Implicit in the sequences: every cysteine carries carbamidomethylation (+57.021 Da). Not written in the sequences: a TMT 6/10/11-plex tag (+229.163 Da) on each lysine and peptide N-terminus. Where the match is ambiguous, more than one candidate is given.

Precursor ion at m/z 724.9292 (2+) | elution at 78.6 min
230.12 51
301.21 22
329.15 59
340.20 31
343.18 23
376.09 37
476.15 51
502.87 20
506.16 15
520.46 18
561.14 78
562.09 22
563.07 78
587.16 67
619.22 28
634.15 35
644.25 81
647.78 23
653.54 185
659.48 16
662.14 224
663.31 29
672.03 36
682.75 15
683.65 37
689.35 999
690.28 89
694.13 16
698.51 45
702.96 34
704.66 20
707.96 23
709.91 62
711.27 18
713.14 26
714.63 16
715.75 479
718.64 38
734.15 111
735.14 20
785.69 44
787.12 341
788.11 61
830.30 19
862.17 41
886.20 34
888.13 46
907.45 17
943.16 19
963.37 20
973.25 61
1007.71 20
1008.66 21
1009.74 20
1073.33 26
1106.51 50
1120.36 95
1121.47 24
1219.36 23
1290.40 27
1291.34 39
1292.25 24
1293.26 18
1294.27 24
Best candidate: VFSVPEGQK
Certainty: 99%
Alternatives: -
Modified residues: only the fixed ones
Elemental formula: C61[13C]8H111N13[15N]2O18
Monoisotopic mass: 1447.8441 Da
Error: -0.1 ppm
Cleavages seen: 6 of 8
Protein: WD repeat domain phosphoinositide-interacting protein 1 (Wipi1, Q8R3E3)
Protein positions: 213-221
Precursor neutral mass: 1447.844 Da
Fragment assignments:
715.75  p-H2O²⁺
787.12  y5
662.14  b4
1120.36  y8
644.25  b4-H2O
561.14  y3
563.07  b3
788.11  y5 13C
973.25  y7
329.15  b1
476.15  b2
888.13  b6
376.09  y1
672.03  y4-H2O
634.15  a4
886.20  y6
663.31  b4 13C
1073.33  b8
1121.47  y8 13C
562.09  y3 13C

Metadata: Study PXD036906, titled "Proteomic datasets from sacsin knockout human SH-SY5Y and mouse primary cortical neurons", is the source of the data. The analysed material came from Mus musculus. enzyme=trypsin. Peptide fragmentation: CID. Fragment masses are of low resolution, good to about 0.5 m/z.